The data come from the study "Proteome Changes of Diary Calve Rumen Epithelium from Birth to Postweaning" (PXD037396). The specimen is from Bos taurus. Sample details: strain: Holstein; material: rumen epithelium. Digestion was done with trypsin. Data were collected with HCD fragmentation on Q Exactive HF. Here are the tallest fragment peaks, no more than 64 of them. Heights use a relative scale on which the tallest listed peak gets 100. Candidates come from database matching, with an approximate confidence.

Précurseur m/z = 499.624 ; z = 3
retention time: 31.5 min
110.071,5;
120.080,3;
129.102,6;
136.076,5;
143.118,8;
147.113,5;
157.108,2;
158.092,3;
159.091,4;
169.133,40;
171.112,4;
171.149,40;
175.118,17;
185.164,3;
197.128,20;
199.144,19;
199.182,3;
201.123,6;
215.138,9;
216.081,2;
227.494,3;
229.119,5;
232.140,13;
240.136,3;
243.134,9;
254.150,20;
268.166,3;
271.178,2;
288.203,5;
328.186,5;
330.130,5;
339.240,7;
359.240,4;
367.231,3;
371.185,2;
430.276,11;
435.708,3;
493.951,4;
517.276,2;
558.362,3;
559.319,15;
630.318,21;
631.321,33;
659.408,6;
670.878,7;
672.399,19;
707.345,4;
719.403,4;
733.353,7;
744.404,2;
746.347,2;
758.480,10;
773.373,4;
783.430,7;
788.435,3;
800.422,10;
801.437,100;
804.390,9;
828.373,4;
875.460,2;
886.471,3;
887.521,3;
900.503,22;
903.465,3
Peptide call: unknown
Part of the spectrum fits: VVELEAAIR, 2+, precursor 500.29. Ions: y1 (175.118), b2 (199.144), y2 (288.203), b3 (328.186), y3 (359.240), y4 (430.276), y5 (559.319), y6 (672.399)